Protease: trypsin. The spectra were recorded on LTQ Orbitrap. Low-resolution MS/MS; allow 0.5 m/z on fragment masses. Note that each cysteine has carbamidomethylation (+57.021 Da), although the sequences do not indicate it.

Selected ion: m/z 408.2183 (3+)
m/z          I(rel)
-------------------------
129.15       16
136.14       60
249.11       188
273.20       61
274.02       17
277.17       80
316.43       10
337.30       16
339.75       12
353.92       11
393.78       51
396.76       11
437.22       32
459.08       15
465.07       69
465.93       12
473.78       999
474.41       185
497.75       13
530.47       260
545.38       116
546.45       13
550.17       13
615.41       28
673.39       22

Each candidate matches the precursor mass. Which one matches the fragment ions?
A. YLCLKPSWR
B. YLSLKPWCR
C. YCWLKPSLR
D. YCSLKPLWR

Candidate A. Matched fragment ions of the b and y series: 11 for A, 3 for B, 1 for C and 2 for D.

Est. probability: 99%
Identified fragments: a2 (249.11), y4 2+ (273.20), b2 (277.17), y6 2+ (393.78), b3 (437.22), y7 2+ (473.78), y8 2+ (530.47), y4 (545.38), y4 13C (546.45), y5 (673.39)